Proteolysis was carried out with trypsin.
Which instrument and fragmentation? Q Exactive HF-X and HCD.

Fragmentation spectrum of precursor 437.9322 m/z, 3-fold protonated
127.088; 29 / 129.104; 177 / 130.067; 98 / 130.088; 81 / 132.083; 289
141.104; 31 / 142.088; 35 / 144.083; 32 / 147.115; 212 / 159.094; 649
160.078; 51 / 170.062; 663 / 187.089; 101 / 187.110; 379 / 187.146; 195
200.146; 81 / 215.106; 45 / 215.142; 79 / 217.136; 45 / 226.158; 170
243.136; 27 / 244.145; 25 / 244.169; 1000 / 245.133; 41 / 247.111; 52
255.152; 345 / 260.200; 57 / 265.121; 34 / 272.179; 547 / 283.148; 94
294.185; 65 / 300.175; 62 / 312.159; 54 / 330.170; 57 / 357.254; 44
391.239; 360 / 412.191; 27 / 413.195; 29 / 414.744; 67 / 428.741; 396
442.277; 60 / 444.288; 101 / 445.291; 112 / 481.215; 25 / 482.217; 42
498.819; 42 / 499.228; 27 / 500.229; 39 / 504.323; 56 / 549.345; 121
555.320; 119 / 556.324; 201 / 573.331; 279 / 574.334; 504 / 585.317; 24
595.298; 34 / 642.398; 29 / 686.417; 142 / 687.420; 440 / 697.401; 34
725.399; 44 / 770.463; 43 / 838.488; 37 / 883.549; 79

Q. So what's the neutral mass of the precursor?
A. From (m/z − 1.00728) × 3 we get 1310.775 Da.

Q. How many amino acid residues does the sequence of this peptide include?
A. 11 residues long.

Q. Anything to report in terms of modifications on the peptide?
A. None.

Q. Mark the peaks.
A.
  147.115 y1 +K
  260.200 y2 +L
  642.398 y5 +RPE
  770.463 y6 +Q
  883.549 y7 +L
  442.277 y7^2
  498.819 y8^2 +L
  549.345 y9^2 +T
  215.106 b2 +DV
  129.104 y1-H2O
  130.088 y1-NH3
  574.334 b10-H2O^2
  187.110 a2

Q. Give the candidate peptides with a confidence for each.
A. DVTLLQRPELK - firm
Likely also present: WIESLPK (2+), giving y2 244.169, b2 300.175, y3 357.254, y4 444.288, y5 573.331, y6 686.417